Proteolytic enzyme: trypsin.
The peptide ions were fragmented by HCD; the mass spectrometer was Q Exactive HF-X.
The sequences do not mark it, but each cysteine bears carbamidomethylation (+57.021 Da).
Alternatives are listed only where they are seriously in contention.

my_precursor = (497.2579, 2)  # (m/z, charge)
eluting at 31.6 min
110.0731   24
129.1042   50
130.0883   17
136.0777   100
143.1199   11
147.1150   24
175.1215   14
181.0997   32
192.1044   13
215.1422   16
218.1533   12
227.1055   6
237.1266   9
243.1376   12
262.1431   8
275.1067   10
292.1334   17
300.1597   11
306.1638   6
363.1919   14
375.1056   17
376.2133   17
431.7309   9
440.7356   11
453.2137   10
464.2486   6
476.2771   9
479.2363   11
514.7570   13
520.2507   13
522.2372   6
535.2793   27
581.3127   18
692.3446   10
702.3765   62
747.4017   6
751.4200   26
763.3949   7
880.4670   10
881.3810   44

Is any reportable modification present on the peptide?
No, none.

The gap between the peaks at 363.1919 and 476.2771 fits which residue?
Observed 113.0852, residue mass 113.0841, matched to leucine or isoleucine (L/I).

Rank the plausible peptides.
1. YQPELSEK (highly likely, 90%)

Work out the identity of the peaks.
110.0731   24 n/a
129.1042   50 y1-H2O
130.0883   17 y1-NH3
136.0777   100 Imm-Y
143.1199   11 n/a
147.1150   24 y1
175.1215   14 n/a
181.0997   32 n/a
192.1044   13 n/a
215.1422   16 n/a
218.1533   12 n/a
227.1055   6 n/a
237.1266   9 n/a
243.1376   12 n/a
262.1431   8 n/a
275.1067   10 b2-NH3
292.1334   17 b2
300.1597   11 n/a
306.1638   6 n/a
363.1919   14 y3
375.1056   17 n/a
376.2133   17 n/a
431.7309   9 n/a
440.7356   11 n/a
453.2137   10 n/a
464.2486   6 n/a
476.2771   9 y4
479.2363   11 n/a
514.7570   13 n/a
520.2507   13 n/a
522.2372   6 n/a
535.2793   27 n/a
581.3127   18 n/a
692.3446   10 n/a
702.3765   62 y6
747.4017   6 n/a
751.4200   26 n/a
763.3949   7 n/a
880.4670   10 n/a
881.3810   44 n/a
Likely co-fragmented peptide: LEGIKYDR, 2+, precursor 497.28. Ions: y1 175.1215, b2 243.1376, b3 300.1597, y3 453.2137, y4 581.3127, y6 751.4200, y7 880.4670